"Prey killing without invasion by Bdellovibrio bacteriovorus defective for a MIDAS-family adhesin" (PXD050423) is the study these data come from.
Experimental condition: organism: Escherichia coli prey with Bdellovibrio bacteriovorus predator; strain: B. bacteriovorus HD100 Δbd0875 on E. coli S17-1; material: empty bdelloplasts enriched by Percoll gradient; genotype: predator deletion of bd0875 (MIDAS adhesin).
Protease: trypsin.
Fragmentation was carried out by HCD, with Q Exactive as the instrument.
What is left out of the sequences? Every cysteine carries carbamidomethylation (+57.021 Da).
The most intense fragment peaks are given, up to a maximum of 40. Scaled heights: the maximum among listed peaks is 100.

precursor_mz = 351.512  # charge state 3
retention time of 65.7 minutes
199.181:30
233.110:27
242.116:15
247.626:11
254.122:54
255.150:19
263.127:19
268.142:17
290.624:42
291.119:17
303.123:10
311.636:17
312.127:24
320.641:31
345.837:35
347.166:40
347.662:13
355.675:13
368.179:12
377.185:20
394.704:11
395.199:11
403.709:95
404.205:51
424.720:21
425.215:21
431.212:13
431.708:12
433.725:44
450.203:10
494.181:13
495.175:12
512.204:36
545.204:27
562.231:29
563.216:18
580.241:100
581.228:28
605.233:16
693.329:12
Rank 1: no confident match